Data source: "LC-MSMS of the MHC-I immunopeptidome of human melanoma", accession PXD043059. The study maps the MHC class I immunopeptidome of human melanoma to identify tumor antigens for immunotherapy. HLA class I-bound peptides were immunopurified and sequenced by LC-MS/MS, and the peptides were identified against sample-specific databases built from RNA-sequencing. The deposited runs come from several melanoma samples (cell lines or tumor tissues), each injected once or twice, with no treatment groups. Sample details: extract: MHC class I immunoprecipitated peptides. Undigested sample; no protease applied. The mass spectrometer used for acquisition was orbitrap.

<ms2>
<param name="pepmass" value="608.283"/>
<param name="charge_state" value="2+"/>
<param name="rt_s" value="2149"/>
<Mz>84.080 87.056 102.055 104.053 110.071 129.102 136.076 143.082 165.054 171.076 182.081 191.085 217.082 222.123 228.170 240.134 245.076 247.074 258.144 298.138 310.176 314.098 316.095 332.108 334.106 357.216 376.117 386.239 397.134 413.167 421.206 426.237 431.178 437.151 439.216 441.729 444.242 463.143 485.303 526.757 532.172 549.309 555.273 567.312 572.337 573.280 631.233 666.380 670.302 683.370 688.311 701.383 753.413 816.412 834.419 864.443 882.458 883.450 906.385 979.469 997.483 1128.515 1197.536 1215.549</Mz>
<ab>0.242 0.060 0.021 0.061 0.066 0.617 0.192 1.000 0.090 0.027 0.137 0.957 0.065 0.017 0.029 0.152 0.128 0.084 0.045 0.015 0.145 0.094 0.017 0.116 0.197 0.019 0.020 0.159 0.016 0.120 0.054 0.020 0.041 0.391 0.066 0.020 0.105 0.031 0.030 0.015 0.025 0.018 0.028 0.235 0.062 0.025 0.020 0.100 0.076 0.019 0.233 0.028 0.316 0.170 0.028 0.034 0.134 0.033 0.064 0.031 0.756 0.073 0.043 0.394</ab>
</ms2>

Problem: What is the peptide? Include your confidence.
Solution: SMDESVKEKY
Estimated confidence: 99%

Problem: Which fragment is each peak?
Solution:
182.08,y1
310.18,y2
439.22,y3
567.31,y4
666.38,y5
753.41,y6
882.46,y7
441.73,y7^2
997.48,y8
1128.52,y9
334.11,b3
463.14,b4
906.39,b8
421.21,y3-H2O
864.44,y7-H2O
979.47,y8-H2O
316.10,b3-H2O
532.17,b5-H2O
631.23,b6-H2O
191.09,a2
1215.55,precursor
217.08,ES internal
228.17,VK internal
240.13,KE-H2O internal
245.08,DE internal
247.07,MD internal
258.14,KE internal
314.10,DES-H2O internal
332.11,DES internal
376.12,MDE internal
386.24,KEK internal
431.18,DESV internal
444.24,ESVK internal
84.08,Imm-K-NH3
102.06,Imm-E
104.05,Imm-M
136.08,Imm-Y